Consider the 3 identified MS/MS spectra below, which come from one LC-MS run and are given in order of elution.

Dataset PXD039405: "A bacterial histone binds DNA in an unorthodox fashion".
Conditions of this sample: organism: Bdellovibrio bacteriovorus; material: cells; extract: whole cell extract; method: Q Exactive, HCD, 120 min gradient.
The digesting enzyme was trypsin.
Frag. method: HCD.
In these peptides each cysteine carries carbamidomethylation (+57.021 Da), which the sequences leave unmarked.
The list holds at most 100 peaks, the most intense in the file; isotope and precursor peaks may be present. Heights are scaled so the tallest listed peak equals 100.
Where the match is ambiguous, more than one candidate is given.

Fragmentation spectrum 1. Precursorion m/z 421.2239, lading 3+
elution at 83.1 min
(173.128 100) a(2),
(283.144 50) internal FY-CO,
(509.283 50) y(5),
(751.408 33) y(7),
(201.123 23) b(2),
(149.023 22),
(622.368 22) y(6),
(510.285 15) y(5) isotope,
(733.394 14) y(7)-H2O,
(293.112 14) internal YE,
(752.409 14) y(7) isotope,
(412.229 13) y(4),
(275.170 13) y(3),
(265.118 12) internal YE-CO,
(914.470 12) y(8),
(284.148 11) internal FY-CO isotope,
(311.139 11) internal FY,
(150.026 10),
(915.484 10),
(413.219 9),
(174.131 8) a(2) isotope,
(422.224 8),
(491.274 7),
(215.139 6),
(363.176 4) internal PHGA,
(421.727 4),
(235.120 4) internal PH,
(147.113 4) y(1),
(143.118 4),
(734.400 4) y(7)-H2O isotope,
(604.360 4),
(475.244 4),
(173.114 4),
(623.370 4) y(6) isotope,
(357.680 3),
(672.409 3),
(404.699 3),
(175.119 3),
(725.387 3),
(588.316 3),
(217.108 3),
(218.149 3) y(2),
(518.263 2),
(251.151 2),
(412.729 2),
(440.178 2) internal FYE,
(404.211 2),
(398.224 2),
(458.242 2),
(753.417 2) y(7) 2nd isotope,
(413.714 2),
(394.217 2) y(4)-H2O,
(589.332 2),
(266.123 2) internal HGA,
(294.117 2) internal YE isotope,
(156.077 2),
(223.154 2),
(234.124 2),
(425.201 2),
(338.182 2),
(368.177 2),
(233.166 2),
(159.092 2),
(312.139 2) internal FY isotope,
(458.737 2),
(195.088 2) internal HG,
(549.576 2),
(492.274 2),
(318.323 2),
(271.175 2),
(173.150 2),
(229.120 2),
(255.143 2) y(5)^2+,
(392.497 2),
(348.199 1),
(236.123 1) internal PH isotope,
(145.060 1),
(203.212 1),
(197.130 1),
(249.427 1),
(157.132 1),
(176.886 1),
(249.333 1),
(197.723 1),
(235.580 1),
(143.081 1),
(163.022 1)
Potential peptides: {"SLFYELPHGAK": "high"}
Mass error: -0.3 ppm; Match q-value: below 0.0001

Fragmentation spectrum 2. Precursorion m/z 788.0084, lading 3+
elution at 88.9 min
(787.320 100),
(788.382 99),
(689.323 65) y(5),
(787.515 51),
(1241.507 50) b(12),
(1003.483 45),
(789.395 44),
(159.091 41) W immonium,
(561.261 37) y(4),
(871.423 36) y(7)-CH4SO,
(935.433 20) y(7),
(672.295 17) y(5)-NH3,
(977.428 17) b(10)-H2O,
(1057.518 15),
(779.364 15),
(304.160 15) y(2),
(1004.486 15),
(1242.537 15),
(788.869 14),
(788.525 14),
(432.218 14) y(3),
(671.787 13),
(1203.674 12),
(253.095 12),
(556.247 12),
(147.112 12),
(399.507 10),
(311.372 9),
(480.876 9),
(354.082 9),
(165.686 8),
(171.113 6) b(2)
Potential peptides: {"IGEVHDGDATMDWM(ox)VQEQER": "fairly high"}
Mass error: +1.4 ppm; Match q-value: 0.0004

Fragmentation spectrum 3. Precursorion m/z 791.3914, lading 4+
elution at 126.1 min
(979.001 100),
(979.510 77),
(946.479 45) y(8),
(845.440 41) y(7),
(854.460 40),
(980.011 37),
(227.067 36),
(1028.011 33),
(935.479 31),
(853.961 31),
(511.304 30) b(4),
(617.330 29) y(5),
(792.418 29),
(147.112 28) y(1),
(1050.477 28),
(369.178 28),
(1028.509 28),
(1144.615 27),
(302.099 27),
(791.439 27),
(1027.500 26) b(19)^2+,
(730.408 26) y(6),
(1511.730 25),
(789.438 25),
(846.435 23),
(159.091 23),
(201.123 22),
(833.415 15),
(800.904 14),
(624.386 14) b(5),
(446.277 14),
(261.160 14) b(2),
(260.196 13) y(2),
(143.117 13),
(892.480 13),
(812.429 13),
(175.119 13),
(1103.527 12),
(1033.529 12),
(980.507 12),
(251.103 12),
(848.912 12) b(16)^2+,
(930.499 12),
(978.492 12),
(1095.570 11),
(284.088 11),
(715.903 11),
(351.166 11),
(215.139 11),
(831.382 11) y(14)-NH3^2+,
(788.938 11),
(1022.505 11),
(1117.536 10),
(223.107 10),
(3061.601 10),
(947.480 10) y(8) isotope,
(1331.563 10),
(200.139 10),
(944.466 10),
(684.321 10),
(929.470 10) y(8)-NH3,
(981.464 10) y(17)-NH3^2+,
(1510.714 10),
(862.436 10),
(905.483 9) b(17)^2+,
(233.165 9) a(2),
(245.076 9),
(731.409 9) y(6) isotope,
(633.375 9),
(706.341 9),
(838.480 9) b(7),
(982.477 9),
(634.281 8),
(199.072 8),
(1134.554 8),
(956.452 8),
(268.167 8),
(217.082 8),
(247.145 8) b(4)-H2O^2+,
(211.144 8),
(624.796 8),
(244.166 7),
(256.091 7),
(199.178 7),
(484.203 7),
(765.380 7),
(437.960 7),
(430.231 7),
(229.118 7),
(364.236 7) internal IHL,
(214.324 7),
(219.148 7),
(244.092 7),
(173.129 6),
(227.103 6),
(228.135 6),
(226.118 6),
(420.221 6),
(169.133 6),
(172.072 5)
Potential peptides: {"LFIHLVDASGMSGRDPLEDYTDINNELK": "fairly high"}
Mass error: +0.8 ppm; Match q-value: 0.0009